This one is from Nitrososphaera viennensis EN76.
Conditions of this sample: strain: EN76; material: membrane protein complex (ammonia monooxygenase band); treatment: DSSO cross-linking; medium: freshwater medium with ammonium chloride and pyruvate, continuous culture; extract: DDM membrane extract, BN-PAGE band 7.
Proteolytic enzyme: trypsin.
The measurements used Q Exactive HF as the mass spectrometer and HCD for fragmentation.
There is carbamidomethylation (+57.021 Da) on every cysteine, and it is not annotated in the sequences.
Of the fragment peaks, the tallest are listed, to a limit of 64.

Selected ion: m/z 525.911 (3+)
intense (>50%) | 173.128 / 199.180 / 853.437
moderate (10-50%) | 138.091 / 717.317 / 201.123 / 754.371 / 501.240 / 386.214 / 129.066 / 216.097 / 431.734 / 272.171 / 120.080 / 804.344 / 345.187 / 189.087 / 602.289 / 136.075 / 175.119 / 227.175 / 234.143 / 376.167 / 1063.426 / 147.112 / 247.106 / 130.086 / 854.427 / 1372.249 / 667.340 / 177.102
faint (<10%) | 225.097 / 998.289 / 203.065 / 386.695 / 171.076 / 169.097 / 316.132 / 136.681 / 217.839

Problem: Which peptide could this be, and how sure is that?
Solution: LITNAGDSSN[Deamidated]TDNPR [confident]

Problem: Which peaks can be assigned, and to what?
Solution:
ion	m/z
y1	175.119
a2	199.180
b2	227.175
y2	272.171
y3	386.214
y4	501.240
y5	602.289
b7-H2O	667.340
y6	717.317
b8-H2O	754.371
y7	804.344
y10	1063.426

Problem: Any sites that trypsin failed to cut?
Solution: Count: 0.